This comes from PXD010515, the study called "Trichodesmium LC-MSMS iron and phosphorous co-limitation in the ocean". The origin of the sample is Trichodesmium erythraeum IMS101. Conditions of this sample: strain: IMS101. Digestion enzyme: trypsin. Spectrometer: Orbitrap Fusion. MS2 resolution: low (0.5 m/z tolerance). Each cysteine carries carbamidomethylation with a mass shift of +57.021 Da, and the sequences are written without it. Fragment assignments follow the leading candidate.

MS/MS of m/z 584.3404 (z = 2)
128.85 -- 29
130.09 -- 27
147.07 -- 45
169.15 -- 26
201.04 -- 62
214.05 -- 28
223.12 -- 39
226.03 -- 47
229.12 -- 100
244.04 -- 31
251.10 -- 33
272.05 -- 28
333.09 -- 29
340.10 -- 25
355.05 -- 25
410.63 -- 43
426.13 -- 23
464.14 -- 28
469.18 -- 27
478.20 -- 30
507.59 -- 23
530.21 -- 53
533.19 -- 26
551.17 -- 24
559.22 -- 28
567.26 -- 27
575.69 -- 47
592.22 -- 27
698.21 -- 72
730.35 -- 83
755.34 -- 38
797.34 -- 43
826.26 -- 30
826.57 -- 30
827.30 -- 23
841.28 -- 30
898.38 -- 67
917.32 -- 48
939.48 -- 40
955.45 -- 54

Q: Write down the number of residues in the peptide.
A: The peptide is 11 residues long.

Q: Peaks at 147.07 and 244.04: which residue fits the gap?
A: The spacing comes out at 96.97. That corresponds to proline (P), residue mass 97.05.

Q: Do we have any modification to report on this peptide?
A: No modification to report.

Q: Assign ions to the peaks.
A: y_1 at 147.07, a_2 at 201.04, y_2-H2O at 226.03, b_2 at 229.12, y_2 at 244.04, y_3-H2O at 340.10, parent-H2O²⁺ at 575.69, y_7 at 755.34, y_8 at 826.26, y_9 at 939.48

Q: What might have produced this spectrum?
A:
#1 VEIAANVINPK: 0.99